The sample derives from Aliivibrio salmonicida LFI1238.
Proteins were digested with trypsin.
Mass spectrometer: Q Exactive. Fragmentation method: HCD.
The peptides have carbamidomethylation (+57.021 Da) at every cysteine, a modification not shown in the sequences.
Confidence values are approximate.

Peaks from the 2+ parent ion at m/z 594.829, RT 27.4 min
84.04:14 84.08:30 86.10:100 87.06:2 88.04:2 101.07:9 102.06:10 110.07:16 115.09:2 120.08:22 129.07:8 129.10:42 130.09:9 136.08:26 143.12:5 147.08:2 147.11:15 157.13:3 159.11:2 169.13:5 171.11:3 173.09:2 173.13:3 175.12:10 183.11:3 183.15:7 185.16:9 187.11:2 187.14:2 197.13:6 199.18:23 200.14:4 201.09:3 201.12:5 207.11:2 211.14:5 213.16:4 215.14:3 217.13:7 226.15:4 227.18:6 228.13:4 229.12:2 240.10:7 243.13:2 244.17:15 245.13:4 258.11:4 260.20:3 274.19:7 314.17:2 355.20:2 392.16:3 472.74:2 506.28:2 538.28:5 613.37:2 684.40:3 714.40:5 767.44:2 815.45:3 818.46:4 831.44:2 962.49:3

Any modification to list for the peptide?
Yes; oxidation on M4.

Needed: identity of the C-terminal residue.
K, that is, lysine.

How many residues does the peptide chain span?
11 amino acid residues.

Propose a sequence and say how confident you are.
- LPFM[Oxidation]AAAVQPK [99%]

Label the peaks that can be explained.
mz,ion
147.11,y1+
244.17,y2+
613.37,y6+
684.40,y7+
831.44,y8+
538.28,y10++
211.14,b2+
129.10,y1-H2O+
130.09,y1-NH3+
226.15,y2-H2O+
355.20,y3-NH3+
767.44,y8-CH4SO+
506.28,y10-CH4SO++
183.15,a2+
392.16,internal-PFM[Oxidation]
84.04,imm. Q-NH3
84.08,imm. K-NH3
86.10,imm. L/I
101.07,imm. Q
120.08,imm. F

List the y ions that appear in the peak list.
y1, y2, y6, y7, y8 and y10.